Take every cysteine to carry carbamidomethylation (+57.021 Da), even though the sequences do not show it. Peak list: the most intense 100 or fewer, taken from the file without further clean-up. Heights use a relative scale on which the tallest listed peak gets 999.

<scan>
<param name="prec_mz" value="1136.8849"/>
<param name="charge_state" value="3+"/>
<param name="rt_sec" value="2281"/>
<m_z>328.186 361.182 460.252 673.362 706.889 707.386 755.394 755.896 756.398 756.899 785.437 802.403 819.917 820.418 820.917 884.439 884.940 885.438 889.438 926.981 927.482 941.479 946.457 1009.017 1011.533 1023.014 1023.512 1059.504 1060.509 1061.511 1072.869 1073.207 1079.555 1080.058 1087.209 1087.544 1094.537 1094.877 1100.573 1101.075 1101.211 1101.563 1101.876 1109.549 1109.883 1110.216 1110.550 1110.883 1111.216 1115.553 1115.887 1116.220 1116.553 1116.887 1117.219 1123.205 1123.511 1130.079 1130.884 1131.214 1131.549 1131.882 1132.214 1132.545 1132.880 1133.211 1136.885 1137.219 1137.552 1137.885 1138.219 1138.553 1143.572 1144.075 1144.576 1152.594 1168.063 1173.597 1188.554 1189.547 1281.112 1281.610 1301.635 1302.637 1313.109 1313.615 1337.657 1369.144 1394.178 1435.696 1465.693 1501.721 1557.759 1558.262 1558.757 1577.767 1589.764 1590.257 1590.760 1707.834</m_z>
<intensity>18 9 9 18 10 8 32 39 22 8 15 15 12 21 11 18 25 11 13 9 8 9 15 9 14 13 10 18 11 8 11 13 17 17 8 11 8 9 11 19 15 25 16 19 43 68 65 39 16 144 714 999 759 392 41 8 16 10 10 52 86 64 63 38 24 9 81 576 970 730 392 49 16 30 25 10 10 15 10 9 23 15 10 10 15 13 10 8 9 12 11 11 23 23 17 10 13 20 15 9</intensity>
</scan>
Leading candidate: EVVMGIRPENIRDEEIYLESM(ox)SENVVEGR
Match probability: 0.99
Modified residues: oxidation on M21 | Calculated mass: 3407.6337 Da | Precursor error: -0.2 ppm | Share of listed intensity explained: 13% | Source protein: ABC transporter related protein (Cthe_1862, A3DGK4) | Protein positions: 282-310 | Taxon: Acetivibrio thermocellus | Observed mass: 3407.633 Da | Residues the ladder does not order: E1-V3, M4-R7, P8-E9, N10-D13, I16-E19, S20-M21, N24-V25, E27-R29
Assignments:
mz,ion
1115.553,precursor-CH4SO³⁺
1131.549,precursor-NH3³⁺ 13C
1136.885,precursor³⁺
1131.882,precursor-NH3³⁺ 13C2
1132.214,precursor-NH3³⁺ 13C3
1131.214,precursor-NH3³⁺
755.896,b13²⁺ 13C
755.394,b13²⁺
1144.075,b19²⁺ 13C
884.940,b15²⁺ 13C
1144.576,b19²⁺ 13C2
756.398,b13²⁺ 13C2
820.418,b14²⁺ 13C
884.439,b15²⁺
1059.504,y10-CH4SO
673.362,y6
328.186,b3
1123.511,y10
1143.572,b19²⁺
785.437,b7
802.403,y7
1011.533,b9
889.438,y8
819.917,b14²⁺
885.438,b15²⁺ 13C2
1060.509,y10-CH4SO 13C
820.917,b14²⁺ 13C2
1188.554,y11-CH4SO
1302.637,y12-CH4SO 13C
1130.884,precursor-H2O³⁺
1301.635,y12-CH4SO
460.252,y4
1189.547,y11-CH4SO 13C
361.182,y3
1061.511,y10-CH4SO 13C2
756.899,b13²⁺ 13C3

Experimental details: Experimental condition: organism: SEM1b microbial consortium (Ruminiclostridium thermocellum, Coprothermobacter proteolyticus, Methanothermobacter thermautotrophicus and others); material: cells from culture; medium: spruce cellulose medium; time: 13 h. The peptides come from proteins digested with trypsin. Run on Q Exactive, fragmented with HCD.